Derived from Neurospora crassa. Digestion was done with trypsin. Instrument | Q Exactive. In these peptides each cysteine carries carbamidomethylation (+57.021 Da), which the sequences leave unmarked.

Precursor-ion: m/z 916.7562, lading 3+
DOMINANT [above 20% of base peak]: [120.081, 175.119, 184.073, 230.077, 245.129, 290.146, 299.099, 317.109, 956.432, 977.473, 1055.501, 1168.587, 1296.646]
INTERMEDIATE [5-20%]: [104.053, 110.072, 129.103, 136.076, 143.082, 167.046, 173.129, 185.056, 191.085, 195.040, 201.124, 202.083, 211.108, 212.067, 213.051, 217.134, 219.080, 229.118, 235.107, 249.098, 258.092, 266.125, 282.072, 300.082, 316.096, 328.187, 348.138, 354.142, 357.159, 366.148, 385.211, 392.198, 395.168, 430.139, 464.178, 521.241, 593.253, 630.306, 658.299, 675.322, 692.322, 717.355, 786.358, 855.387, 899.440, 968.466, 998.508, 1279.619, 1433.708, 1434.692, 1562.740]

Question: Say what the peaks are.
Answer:
- 230.077: b2
- 299.099: b3-H2O
- 290.146: y2
- 956.432: y8
- 120.081: immonium F
- 175.119: y1
- 317.109: b3
- 1168.587: y10
- 1055.501: y9
- 245.129: int. PF
- 977.473: y16++
- 1296.646: y11
- 217.134: int. PF-CO
- 110.072: immonium H
- 202.083: a2
- 213.051: b2-NH3
- 593.253: y5
- 692.322: y6
- 855.387: y7
- 786.358: int. PFFEHQ
- 1433.708: y12
- 658.299: int. PFFEH
- 104.053: immonium M
- 212.067: b2-H2O
- 521.241: int. PFFE
- 430.139: b4-H2O
- 392.198: int. PFF
- 219.080: int. SM
- 266.125: int. HQ
- 717.355: y12++
- 191.085: int. SM-CO
- 136.076: immonium Y
- 348.138: int. SMF-H2O
- 235.107: int. FS
- 300.082: b3-NH3
- 366.148: int. SMF
- 1279.619: y11-NH3
- 173.129: int. SL-CO
- 1562.740: y13
- 395.168: int. EHQ
- 201.124: int. SL
- 968.466: y16-H2O++

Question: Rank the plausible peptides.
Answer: NDSMFSLPFFEHQLVTYVTSDDR
P(correct): 0.99

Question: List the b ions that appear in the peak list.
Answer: b2 and b3.

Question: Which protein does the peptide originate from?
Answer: Coatomer subunit gamma (NCU01992, Q7SFN9), residues 567 to 589.